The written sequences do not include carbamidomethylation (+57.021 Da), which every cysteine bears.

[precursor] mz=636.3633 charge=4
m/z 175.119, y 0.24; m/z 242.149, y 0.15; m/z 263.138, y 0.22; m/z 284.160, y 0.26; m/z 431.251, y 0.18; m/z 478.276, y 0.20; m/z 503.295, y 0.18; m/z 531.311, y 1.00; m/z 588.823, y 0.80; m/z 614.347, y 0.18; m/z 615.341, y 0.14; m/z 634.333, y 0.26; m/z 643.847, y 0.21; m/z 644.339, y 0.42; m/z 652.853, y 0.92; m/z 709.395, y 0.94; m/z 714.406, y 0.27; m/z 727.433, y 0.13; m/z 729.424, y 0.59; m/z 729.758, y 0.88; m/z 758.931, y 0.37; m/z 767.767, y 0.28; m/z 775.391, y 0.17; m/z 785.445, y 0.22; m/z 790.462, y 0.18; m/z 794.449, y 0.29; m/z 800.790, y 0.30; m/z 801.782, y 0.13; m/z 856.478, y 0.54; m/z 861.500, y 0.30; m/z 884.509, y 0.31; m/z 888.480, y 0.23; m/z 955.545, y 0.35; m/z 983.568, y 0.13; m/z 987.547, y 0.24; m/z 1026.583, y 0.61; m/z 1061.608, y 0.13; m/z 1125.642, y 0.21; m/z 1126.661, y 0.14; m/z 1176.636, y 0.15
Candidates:
- AAVDTK(+28.03)LEVAVLQDSIAK(+28.03)MGIASR (85%)
Elemental formula: C111H196N30O35S
Calculated mass: 2541.4200 Da
Error: +1.6 ppm
Bond coverage: 17 of 23
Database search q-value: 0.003
Source protein: Proline dehydrogenase 1, mitochondrial (Prodh, Q9WU79)
Species: Mus musculus
Order not fixed by the main ion series: T5-K6, S15-I16, G20-S23
Fragment annotation:
- y(1), 175.12
- b(3), 242.15
- y(8) 2+, 431.25
- b(9) 2+, 478.28
- y(5), 503.30
- y(10) 2+, 531.31
- y(11) 2+, 588.82
- b(6), 614.35
- y(6), 634.33
- y(12)-H2O 2+, 643.85
- y(12)-NH3 2+, 644.34
- y(12) 2+, 652.85
- y(13) 2+, 709.40
- b(7), 727.43
- y(20) 3+, 729.42
- y(20) 3+ isotope, 729.76
- y(14) 2+, 758.93
- y(21) 3+, 767.77
- y(15)-H2O 2+, 785.45
- y(7), 790.46
- y(15) 2+, 794.45
- y(22) 3+, 800.79
- b(8), 856.48
- y(8), 861.50
- b(9), 955.55
- b(10), 1026.58
- y(10), 1061.61
- b(11), 1125.64
- y(11), 1176.64

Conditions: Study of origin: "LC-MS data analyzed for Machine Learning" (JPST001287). Biological source: Mus musculus. Conditions of this sample: strain: C57BL/6; material: liver; health: healthy adult male; extract: tryptic and Lys-C peptides; mix: light and heavy dimethyl-labelled liver digest 1:1. Digestion was done with trypsin. The instrument used was Q Exactive.